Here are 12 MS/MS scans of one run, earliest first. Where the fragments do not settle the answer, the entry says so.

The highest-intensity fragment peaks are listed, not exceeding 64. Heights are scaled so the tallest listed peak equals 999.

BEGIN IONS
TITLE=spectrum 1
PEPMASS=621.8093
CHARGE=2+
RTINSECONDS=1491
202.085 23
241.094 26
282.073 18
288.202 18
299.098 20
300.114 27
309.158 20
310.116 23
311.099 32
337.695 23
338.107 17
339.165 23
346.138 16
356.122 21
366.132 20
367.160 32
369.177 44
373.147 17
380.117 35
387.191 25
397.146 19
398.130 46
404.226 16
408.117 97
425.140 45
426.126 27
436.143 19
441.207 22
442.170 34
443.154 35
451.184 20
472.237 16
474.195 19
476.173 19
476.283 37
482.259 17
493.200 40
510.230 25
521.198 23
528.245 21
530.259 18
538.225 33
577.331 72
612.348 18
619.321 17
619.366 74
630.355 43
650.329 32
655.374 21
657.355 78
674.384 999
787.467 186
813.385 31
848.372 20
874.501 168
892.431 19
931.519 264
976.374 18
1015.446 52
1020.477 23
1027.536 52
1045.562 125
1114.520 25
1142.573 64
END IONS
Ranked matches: {"KVSDYANFGNK": "highly likely"}
Chemical formula: C55H83N15O18; Precursor neutral mass: 1241.604 Da
Fragment annotation:
- y6, 650.329
- y7, 813.385
- y9, 1015.446
- y10, 1114.520

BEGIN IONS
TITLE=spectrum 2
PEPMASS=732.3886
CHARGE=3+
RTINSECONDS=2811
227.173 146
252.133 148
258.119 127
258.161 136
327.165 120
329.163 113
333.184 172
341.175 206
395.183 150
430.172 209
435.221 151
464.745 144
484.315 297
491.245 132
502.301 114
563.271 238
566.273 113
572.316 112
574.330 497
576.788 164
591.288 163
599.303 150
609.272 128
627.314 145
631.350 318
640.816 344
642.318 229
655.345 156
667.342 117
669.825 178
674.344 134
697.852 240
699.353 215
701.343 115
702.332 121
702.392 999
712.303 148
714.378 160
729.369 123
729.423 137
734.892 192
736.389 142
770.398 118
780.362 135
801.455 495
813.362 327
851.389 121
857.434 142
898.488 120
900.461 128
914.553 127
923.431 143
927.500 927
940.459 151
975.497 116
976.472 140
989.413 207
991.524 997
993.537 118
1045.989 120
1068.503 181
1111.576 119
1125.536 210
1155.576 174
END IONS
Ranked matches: {"NVQGGSRPEVEQLVQGLAGTR": "highly likely"}
Chemical formula: C91H155N31O32; Precursor neutral mass: 2194.144 Da
Fragment annotation:
- y3, 333.184
- y6, 574.330
- y7, 702.392
- y8, 801.455
- y9, 914.553
- y18^2+, 927.500
- y19^2+, 991.524
- b7, 699.353
- b13^2+, 697.852
- y2-18, 258.161
- b7-18^2+, 341.175

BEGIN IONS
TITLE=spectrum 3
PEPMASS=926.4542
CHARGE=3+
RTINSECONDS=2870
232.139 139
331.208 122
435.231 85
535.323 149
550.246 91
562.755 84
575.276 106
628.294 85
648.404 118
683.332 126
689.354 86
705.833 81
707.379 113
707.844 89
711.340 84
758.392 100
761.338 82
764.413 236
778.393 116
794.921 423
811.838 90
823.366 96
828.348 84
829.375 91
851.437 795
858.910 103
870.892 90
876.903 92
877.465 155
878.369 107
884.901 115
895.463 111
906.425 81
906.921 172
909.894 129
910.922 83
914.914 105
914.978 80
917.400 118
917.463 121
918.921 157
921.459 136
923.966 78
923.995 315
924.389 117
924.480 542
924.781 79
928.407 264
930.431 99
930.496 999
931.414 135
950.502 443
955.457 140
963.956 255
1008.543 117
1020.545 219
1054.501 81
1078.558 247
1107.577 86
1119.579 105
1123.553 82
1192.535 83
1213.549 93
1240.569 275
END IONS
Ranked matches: {"IALPGQSNNINNQGM[+15.9949]MQVSGTQFVGR": "about even", "IALPGQSNNINNQGMM[+15.9949]QVSGTQFVGR": "about even"}
Localization is not certain.
Precursor neutral mass: 2776.341 Da
Fragment annotation for the first candidate:
- y2, 232.139
- y3, 331.208
- y6, 707.379
- y8, 851.437
- y9, 950.502
- y10, 1078.558
- y23^2+, 1240.569
- b9, 895.463
- b10, 1008.543

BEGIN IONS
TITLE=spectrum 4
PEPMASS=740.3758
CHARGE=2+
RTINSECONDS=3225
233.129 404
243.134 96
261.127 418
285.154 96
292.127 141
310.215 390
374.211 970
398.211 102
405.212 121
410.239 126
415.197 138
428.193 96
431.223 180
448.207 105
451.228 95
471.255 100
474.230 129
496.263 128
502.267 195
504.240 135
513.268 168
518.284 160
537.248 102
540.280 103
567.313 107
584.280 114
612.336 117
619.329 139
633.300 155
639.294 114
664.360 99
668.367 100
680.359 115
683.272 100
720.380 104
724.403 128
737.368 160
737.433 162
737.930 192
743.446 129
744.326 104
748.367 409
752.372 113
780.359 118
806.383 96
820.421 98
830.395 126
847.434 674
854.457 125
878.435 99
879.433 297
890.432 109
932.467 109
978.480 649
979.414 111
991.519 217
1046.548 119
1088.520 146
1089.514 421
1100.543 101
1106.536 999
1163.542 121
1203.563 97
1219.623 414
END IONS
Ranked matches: {"M[+15.9949]LIQMVETELEK": "almost certain"}
Chemical formula: C63H110N14O22S2; Precursor neutral mass: 1478.737 Da
Fragment annotation:
- y4, 518.284
- y5, 619.329
- y6, 748.367
- y7, 847.434
- y8, 978.480
- y9, 1106.536
- y10, 1219.623
- b2, 261.127
- b3, 374.211
- b4, 502.267
- b5, 633.300
- y9-18, 1088.520
- y9-17, 1089.514
- a2, 233.129
- int. EL, 243.134

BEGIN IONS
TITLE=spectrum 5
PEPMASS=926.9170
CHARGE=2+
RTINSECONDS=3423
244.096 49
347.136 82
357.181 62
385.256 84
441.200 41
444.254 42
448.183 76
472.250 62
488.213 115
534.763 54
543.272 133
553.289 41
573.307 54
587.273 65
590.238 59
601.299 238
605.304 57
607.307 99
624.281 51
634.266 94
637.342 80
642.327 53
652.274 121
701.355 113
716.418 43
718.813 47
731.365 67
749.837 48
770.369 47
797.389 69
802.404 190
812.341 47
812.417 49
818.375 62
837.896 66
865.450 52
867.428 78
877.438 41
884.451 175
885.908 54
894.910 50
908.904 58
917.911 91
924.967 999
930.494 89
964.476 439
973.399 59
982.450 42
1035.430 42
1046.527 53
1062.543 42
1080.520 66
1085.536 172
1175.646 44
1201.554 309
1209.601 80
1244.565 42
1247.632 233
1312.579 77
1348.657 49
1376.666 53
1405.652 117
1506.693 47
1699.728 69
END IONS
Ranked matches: {"M[+15.9949]AQTGFPSM[+15.9949]DLEHFPI": "highly likely"}
Chemical formula: C82H121N19O26S2; Precursor neutral mass: 1851.819 Da
Fragment annotation:
- y5, 642.327
- y10, 1201.554
- y12, 1405.652
- y13, 1506.693
- b3, 347.136
- b4, 448.183
- b6, 652.274
- b6-18, 634.266
- a6, 624.281
- prec-64^2+, 894.910
- prec-18^2+, 917.911

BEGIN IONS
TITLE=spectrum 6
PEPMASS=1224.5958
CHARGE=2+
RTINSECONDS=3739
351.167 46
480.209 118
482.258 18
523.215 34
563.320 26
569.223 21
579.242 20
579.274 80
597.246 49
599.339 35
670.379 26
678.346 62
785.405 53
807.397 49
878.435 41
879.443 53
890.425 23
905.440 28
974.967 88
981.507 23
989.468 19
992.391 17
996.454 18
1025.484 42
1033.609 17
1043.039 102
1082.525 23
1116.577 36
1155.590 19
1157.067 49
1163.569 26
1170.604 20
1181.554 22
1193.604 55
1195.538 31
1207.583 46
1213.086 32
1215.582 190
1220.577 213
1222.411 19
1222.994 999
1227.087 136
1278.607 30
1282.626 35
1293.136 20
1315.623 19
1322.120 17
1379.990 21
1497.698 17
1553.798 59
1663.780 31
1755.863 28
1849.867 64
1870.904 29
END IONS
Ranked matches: {"EGVITVADGNTLDNELEVVEGM[+15.9949]K": "almost certain"}
Chemical formula: C102H170N26O41S; Precursor neutral mass: 2447.177 Da
Fragment annotation:
- y3, 351.167
- y4, 480.209
- y5, 579.274
- y6, 678.346
- y7, 807.397
- y10, 1163.569
- y11, 1278.607
- y15, 1663.780
- y17, 1849.867
- y18^2+, 974.967
- y19^2+, 1025.484
- b6, 599.339
- b7, 670.379
- b8, 785.405
- b12, 1170.604
- b5-18, 482.258
- prec-18^2+, 1215.582

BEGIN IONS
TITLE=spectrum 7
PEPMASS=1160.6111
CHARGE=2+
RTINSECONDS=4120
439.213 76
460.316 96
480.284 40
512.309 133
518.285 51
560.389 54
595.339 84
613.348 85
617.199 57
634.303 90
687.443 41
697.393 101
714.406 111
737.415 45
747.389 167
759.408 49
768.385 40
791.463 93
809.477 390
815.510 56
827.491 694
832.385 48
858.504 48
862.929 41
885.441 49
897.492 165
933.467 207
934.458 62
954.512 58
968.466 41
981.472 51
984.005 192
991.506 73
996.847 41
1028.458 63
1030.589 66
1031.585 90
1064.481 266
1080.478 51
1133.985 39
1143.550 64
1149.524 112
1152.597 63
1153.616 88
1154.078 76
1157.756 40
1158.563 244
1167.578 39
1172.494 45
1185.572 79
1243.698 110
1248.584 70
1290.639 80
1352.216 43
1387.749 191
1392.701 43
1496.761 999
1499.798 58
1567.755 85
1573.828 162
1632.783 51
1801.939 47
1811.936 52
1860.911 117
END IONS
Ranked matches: {"LEYLDIWGSNVTNQGAVSILK": "highly likely"}
Chemical formula: C105H166N26O33; Precursor neutral mass: 2319.208 Da
Fragment annotation:
- y4, 460.316
- y7, 687.443
- y8, 815.510
- y10, 1030.589
- y12, 1243.698
- y14, 1387.749
- y15, 1573.828
- y17, 1801.939
- b5, 634.303
- b6, 747.389
- b7, 933.467
- b11, 1290.639
- b17, 1860.911
- y12-18^2+, 613.348

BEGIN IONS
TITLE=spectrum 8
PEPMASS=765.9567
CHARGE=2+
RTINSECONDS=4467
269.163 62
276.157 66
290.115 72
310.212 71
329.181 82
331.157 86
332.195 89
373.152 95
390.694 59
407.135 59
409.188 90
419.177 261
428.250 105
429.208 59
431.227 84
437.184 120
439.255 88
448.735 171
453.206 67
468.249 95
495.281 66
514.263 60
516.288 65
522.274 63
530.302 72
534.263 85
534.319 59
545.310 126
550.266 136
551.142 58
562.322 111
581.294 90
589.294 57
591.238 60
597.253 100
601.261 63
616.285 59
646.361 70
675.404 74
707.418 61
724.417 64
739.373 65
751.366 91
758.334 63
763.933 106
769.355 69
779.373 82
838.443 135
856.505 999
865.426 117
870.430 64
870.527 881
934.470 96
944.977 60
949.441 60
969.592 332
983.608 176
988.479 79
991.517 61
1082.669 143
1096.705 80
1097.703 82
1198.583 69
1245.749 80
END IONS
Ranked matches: {"TLAYLLPIVQLMR": "highly likely"}
Chemical formula: C72H123N17O17S; Precursor neutral mass: 1529.899 Da
Fragment annotation:
- y5, 646.361
- y7, 856.505
- y8, 969.592
- y9, 1082.669
- y10, 1245.749
- b5, 562.322
- b6, 675.404
- b4-18, 431.227
- int. PIV, 310.212

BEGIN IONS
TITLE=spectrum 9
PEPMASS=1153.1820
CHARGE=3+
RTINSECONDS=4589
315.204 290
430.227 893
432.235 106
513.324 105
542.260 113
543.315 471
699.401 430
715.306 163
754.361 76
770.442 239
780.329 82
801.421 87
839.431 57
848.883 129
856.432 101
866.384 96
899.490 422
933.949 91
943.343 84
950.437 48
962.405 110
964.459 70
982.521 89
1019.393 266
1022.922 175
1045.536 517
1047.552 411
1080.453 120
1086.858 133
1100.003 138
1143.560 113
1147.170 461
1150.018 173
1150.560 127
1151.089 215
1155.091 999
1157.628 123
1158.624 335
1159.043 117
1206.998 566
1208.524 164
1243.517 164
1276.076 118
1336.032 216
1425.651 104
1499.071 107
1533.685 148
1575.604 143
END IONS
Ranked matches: {"IMFSDWENGYNAM[+15.9949]TDTYENLFEAGVIDPAK": "highly likely"}
Chemical formula: C154H221N35O52S2; Precursor neutral mass: 3456.524 Da
Fragment annotation:
- y3, 315.204
- y4, 430.227
- y5, 543.315
- y7, 699.401
- y8, 770.442
- y9, 899.490
- y27^2+, 1533.685
- b6, 780.329
- b9, 1080.453
- b10, 1243.517
- b13, 1575.604
- prec-18^3+, 1147.170

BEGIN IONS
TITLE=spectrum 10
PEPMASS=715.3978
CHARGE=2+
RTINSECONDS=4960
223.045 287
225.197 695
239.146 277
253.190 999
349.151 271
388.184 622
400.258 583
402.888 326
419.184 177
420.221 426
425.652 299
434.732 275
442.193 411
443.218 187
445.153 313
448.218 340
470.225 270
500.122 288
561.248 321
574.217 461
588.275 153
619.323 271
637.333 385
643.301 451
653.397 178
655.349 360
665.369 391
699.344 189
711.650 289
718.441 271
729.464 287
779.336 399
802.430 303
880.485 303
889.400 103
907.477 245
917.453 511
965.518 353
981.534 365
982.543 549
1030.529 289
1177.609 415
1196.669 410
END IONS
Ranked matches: {"KLSALHQSYLNR": "about even"}
Precursor neutral mass: 1428.781 Da
Fragment annotation:
- y7, 917.453
- y8, 1030.529
- b4, 400.258

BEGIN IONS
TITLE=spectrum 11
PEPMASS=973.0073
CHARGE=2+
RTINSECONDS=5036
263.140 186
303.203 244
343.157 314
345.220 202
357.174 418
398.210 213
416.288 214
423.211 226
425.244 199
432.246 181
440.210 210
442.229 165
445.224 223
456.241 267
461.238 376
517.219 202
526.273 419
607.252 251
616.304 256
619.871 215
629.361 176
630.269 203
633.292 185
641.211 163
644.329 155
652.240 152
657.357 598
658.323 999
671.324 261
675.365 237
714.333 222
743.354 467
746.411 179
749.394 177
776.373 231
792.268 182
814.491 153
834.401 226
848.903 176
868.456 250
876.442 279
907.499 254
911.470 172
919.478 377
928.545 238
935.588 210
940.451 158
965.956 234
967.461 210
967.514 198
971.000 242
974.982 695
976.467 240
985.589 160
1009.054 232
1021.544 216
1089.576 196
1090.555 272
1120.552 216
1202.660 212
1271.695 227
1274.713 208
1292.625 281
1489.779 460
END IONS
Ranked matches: {"NDIISEAITLVNADLSEK": "highly likely"}
Chemical formula: C83H141N21O32; Precursor neutral mass: 1944.000 Da
Fragment annotation:
- y7, 776.373
- y10, 1089.576
- y11, 1202.660
- y14, 1489.779
- b3, 343.157
- b4, 456.241
- b7, 743.354
- y6-18, 644.329
- b9-17, 940.451

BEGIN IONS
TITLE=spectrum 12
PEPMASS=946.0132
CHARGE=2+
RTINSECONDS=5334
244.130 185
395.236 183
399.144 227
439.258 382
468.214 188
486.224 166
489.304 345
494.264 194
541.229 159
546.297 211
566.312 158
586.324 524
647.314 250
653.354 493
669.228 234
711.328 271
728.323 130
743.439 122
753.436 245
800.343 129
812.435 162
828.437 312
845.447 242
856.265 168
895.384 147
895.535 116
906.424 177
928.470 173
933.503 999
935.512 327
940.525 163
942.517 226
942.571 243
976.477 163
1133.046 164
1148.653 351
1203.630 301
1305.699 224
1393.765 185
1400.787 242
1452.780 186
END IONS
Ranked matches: {"[-17.0265]-QTLLFSATLPSALAEFAK": "highly likely"}
Chemical formula: C89H139N19O26; Precursor neutral mass: 1890.012 Da
Fragment annotation:
- y4, 494.264
- y9, 933.503
- y13, 1305.699
- y13^2+, 653.354
- y14, 1452.780
- b4, 439.258
- b5, 586.324
- b8, 845.447
- b9-18, 940.525

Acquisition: Origin (species): Arabidopsis thaliana. Recorded for this sample: extract: IgG bead affinity purification, in-gel tryptic digest. Protein digestion was performed with trypsin. Which instrument? maXis.